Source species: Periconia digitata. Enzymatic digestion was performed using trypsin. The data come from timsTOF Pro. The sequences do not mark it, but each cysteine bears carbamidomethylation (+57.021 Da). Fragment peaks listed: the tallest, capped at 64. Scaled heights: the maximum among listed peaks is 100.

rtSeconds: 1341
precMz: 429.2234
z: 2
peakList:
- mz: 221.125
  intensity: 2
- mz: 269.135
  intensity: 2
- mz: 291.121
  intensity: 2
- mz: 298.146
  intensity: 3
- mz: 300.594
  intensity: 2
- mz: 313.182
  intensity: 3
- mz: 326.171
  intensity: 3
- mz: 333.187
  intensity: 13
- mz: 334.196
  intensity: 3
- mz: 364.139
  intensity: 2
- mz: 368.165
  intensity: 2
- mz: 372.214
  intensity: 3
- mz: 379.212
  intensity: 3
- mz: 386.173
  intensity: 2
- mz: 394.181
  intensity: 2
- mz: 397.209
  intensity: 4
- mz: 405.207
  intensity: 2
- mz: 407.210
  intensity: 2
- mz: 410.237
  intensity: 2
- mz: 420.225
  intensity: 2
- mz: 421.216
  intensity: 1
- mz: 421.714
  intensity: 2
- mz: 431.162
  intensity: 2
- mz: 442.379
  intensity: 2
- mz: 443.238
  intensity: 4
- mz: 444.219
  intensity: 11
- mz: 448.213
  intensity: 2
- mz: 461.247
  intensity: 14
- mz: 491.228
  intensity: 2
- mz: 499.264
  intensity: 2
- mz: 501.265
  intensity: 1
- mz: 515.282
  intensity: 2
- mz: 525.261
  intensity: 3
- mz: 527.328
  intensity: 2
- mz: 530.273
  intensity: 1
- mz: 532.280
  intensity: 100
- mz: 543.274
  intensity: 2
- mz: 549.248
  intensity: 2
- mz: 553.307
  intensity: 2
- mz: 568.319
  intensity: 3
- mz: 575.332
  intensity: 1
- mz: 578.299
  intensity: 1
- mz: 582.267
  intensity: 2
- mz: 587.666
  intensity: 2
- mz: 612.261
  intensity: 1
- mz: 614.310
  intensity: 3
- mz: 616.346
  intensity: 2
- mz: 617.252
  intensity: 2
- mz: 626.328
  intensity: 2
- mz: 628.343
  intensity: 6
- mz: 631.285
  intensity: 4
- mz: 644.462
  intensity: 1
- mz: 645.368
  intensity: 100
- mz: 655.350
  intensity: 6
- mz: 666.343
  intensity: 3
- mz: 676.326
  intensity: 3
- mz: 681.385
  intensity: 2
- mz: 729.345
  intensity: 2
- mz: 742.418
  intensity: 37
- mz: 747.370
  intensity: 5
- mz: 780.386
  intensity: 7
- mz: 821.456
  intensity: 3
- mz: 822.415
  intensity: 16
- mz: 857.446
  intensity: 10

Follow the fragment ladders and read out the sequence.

Precursor: m/z 429.2234; charge: 2+; neutral mass: 856.432 Da.

y ladder as read from the C-terminus, with water plus a proton (19.018) as the base:
y2 333.187: +314.169 = a gap that may be K + W (this step gives no order)
y3 461.247: +128.060 = Q
y4 532.280: +71.033 = A
y5 645.368: +113.088 = L/I
y6 742.418: +97.050 = P
From the end of the y ladder to the whole peptide (MH+): 115.02 = D

Beginning at a proton (1.007), read the b ions from the N-terminus:
b? 326.171: +325.164 = a stretch of undetermined residues
b? 397.209: +71.038 = A
b? 525.261: +128.052 = Q
Interval from the last b ion to the full peptide (MH+ less H2O): 314.17 = a gap that may be K + W (this step gives no order)

What the steps support is DPLAQ[gap 314.169]; they leave the rest open. Each L may be isoleucine.

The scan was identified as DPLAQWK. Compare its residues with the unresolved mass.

Gap 314.169 -> WK (314.174)
Total: 856.444 Da calculated, 856.432 Da from the precursor.

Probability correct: 0.98
Assigned peaks: 313.182: int. LAQ, 326.171: b3, 333.187: y2, 397.209: b4, 410.237: int. PLAQ, 420.225: precursor-H2O 2+, 443.238: y3-H2O, 444.219: y3-NH3, 461.247: y3, 499.264: int. LAQW, 525.261: b5, 532.280: y4, 628.343: y5-NH3, 645.368: y5, 742.418: y6, 857.446: precursor